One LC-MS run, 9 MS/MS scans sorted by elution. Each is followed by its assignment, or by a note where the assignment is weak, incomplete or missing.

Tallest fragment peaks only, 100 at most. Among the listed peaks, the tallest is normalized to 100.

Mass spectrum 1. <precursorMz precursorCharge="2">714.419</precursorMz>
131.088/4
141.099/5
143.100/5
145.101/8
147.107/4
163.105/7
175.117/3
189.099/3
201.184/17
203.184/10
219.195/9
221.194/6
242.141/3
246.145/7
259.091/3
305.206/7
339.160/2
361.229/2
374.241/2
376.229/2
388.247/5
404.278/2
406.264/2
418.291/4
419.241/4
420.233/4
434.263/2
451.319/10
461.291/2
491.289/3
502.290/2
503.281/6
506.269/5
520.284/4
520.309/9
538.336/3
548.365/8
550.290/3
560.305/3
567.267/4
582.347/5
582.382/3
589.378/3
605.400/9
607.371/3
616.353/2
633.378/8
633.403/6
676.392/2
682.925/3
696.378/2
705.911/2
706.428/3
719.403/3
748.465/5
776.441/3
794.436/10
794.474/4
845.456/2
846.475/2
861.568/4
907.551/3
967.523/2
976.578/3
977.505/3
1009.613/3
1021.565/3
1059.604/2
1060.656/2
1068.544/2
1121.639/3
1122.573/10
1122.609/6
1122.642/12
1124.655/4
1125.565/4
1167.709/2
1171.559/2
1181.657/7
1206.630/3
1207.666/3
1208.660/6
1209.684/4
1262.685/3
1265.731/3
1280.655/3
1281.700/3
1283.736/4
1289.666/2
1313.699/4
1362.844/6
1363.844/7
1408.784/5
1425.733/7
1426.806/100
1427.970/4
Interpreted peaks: y1 451.319, y2 582.347, y4 794.436, y6 1021.565, b1 406.264, b2 520.309, b3 633.378, b5 845.456, y4-18 776.441, b2-18 502.290, b2-17 503.281, b3-17 616.353, a3 605.400
Ranking:
1. (+304.21)-TNIPDMK(+304.21) via the M+1 peak [50%]

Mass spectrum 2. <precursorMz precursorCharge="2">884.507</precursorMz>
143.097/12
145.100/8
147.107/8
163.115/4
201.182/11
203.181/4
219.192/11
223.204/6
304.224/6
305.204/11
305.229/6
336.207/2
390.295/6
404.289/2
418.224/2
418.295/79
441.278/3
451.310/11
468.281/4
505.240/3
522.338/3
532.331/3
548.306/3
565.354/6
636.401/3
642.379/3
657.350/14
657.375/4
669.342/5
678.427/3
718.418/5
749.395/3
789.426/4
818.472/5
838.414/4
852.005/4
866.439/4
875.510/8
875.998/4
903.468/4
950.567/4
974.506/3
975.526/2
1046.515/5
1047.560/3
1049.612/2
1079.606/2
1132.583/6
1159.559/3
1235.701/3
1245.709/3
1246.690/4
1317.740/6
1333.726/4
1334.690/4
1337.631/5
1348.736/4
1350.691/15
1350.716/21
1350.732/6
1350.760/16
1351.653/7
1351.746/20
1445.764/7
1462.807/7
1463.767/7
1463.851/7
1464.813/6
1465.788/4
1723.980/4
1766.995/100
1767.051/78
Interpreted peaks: y1 451.310, y2 522.338, y8 1049.612, b1 418.295, b2 532.331, b5 789.426, b6 903.468, b7 974.506, b9 1132.583, a1 390.295, precursor 1766.995
Ranking:
1. (+304.21)-INADANATGIAK(+304.21) via the M+1 peak [85%]
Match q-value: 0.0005

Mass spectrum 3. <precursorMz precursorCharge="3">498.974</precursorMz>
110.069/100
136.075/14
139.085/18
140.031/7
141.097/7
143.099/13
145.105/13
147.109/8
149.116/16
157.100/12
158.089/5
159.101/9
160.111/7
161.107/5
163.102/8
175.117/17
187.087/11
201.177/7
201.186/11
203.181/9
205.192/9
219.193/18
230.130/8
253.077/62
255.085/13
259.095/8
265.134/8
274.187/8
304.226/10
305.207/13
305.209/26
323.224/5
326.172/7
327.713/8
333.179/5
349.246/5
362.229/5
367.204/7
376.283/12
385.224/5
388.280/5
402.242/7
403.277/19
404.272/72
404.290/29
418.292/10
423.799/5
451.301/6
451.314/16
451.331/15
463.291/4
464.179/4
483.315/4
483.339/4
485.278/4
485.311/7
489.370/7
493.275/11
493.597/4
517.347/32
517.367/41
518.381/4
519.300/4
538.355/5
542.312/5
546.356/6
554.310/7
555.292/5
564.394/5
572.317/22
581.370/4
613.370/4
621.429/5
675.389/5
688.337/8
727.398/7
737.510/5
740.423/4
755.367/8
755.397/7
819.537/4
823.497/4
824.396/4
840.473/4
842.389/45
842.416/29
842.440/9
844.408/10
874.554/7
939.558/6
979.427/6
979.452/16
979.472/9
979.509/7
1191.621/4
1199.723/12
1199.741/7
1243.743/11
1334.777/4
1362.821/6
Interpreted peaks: y1 451.314, y2 564.394, y3 621.429, y5 819.537, b1 418.292, b2 546.356, b3 675.389, y2-17(2+) 274.187, tag ion 305.209
Ranking:
1. (+304.21)-LQEPTGLK(+304.21) via the M+1 peak [65%]
2. (+304.21)-LQVDNGIK(+304.21) [5%]

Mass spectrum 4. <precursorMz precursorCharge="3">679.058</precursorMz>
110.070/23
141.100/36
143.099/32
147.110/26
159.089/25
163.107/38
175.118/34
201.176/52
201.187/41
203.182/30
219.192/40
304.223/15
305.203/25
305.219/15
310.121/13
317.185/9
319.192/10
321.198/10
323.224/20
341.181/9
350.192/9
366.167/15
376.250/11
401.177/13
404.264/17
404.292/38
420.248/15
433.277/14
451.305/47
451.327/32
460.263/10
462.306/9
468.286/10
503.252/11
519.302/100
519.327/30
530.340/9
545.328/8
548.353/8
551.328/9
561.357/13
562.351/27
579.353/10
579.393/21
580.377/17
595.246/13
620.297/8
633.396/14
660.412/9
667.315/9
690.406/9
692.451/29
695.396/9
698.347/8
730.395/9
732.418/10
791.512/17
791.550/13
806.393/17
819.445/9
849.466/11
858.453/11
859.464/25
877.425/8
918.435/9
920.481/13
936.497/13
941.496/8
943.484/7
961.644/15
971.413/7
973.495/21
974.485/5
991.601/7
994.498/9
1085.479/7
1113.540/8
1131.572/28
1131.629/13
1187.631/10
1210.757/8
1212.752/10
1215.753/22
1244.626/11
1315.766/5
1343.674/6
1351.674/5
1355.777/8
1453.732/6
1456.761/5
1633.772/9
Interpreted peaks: y1 451.305, y3 692.451, y4 791.512, y6 961.644, b2 519.302, b4 730.395, b5 858.453, b6 973.495, b8 1131.572, b9 1244.626, b10 1343.674, b11 1456.761, y2-18 561.357, y2-17 562.351, b8-18 1113.540
Ranking:
1. (+304.21)-VDPNQN(+0.98)TGIVIQK(+304.21) [98%]
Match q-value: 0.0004

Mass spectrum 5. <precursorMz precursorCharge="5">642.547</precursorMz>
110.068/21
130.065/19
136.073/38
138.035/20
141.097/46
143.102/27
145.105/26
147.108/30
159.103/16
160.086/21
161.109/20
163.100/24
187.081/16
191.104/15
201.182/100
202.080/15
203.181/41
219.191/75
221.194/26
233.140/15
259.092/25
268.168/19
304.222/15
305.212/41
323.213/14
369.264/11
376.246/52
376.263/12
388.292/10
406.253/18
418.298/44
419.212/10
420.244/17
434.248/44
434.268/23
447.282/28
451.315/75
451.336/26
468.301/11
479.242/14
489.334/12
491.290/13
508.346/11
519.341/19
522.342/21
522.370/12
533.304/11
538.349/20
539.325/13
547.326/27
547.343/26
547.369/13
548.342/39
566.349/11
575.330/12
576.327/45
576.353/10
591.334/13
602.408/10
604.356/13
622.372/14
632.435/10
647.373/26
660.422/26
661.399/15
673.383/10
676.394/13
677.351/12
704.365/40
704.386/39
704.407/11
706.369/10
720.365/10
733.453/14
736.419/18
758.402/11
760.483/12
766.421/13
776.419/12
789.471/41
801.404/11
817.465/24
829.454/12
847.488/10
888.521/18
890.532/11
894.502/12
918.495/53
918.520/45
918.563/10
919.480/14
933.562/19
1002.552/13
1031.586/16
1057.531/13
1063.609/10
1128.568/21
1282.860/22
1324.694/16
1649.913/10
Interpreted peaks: y1 451.315, y12 1649.913, y16(2+) 1002.552, b1 376.246, b2 447.282, b3 576.327, b4 647.373, b5 704.386, b6 817.465, b7 888.521, a3 548.342, a5 676.394, a6 789.471, tag ion 305.212
Ranking:
1. (+304.21)-AAEAGIADSNSPVAIVRPAEFEDAAK(+304.21) via the M+1 peak [60%]
2. (+304.21)-AAEAGIADSN(+0.98)SPVAIVRPAEFEDAAK(+304.21) [30%]
Taxon: Arachis hypogaea

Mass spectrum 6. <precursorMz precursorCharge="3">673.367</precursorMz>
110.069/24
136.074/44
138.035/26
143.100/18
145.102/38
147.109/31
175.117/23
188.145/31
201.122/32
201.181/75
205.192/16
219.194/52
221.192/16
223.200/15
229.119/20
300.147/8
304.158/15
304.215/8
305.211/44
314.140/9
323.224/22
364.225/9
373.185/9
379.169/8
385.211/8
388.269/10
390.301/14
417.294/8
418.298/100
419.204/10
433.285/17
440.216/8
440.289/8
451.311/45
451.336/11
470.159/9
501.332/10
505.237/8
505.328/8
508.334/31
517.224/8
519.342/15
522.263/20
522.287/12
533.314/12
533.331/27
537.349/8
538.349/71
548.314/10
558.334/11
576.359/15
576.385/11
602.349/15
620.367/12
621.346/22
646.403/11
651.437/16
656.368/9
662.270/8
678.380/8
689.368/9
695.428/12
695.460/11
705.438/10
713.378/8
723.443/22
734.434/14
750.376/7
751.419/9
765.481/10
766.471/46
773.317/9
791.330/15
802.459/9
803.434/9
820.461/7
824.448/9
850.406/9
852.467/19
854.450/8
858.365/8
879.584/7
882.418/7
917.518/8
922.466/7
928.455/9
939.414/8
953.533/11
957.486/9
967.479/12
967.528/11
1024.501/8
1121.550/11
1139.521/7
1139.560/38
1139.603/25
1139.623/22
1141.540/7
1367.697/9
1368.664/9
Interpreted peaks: y1 451.311, y2 538.349, y3 651.437, y4 766.471, y11(2+) 750.376, b1 418.298, b2 519.342, b3 576.359, b4 723.443, b5 852.467, b8 1139.560, b2-18 501.332, b8-18 1121.550, a1 390.301, tag ion 305.211
Ranking:
1. (+304.21)-LTGFEN(+0.98)GDIDLSK(+304.21) [90%]
Taxon: Arachis hypogaea

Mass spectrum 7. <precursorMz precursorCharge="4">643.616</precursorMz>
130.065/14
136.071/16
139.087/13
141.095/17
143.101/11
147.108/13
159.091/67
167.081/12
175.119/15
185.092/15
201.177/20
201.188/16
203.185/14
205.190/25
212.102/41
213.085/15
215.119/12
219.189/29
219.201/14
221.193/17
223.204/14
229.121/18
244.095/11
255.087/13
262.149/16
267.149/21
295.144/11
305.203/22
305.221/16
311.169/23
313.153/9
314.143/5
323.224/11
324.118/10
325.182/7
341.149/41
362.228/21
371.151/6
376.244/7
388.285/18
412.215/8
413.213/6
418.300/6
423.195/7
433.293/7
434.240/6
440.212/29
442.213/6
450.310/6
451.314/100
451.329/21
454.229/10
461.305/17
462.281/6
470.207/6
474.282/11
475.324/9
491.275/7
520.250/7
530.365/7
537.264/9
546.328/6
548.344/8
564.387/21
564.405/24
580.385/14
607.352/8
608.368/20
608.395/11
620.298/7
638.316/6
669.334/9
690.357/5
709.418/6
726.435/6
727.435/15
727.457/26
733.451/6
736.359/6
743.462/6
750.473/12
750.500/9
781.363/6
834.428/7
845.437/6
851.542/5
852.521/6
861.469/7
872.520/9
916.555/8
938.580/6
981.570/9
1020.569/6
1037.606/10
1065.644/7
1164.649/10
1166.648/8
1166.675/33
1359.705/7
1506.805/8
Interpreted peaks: y1 451.314, y2 564.405, y3 750.473, y4 851.542, y6 1065.644, b2 295.144, b3 727.435, b6 1037.606, b7 1166.648, b10 1506.805, y3-17 733.451, b6-17 1020.569, a2 267.149, internal PNV 311.169, internal PNVE 440.212, internal PDQL 454.229, internal PNVEP 537.264, imm(W) 159.091
Ranking:
1. FFK(+304.21)PNVEPDQLTTWLK(+304.21) [99%]
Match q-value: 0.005; Taxon: Arachis hypogaea

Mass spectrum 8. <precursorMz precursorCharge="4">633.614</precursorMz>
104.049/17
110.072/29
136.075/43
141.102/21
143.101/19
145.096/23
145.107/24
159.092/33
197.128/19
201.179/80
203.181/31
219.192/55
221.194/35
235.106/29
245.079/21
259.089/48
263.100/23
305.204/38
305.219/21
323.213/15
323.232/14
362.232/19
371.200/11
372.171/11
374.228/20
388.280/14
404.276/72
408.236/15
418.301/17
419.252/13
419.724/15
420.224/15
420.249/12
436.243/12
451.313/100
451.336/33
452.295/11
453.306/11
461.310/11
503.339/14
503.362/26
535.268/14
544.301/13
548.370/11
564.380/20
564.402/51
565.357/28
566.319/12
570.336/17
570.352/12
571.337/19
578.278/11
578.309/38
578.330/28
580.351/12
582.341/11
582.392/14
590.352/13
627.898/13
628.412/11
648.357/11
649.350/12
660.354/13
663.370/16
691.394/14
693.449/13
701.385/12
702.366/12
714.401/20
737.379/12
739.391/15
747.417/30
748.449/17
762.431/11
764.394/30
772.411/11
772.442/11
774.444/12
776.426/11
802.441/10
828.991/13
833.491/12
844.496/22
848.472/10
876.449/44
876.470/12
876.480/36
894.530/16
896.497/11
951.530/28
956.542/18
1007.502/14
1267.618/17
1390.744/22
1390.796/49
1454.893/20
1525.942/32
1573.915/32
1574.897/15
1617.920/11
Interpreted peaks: y5 570.336, y6 701.385, y7 772.411, y9 956.542, b2 565.357, b6 1390.796, b8 1574.897, b9(2+) 844.496, imm(Y) 136.075, y5+i 571.337
Ranking:
1. (+304.21)-FIYDK(+304.21)DIAIAAMGPIQR via the M+1 peak [35%]

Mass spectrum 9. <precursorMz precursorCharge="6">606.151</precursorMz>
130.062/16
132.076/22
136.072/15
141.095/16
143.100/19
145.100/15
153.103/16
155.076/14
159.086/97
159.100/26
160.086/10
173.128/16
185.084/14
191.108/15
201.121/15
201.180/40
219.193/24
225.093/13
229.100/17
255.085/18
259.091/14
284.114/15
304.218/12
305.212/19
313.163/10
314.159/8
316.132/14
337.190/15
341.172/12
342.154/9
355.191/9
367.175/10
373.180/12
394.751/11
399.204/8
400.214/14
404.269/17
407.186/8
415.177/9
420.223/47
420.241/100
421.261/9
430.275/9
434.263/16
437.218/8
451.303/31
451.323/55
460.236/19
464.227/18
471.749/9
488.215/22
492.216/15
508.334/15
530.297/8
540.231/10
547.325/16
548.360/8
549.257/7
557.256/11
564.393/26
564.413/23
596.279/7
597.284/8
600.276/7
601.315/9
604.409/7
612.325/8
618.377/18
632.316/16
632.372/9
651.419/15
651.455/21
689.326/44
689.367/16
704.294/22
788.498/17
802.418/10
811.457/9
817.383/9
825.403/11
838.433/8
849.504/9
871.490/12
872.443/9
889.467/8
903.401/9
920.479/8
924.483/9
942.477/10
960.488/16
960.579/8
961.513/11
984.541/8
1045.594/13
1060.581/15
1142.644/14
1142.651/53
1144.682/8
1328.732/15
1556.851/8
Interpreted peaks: y1 451.323, y2 564.393, y4 788.498, y4(2+) 394.751, y5(2+) 430.275, y7 1045.594, y8 1142.644, y9 1328.732, y11 1556.851, b1 420.241, b3 632.316, b5 802.418, b6 889.467, b7 960.488, y5-18(2+) 421.261, b6-17 872.443, b7-18 942.477, internal SPM 316.132, tag ion 305.212
Ranking:
1. (+304.21)-DPN(+0.98)GISAVIPGWFSEISPMWPGEAHSLK(+304.21) [90%]
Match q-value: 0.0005; Taxon: Arachis hypogaea

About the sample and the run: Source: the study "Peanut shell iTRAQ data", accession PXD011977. The sample material stems from Arachis hypogaea. Conditions of this sample: run type: fraction series; material: shell; extract: high-pH reversed-phase peptide fraction; itraq channels: mixed treatment conditions. The peptides result from digestion with trypsin. Source instrument: TripleTOF 5600.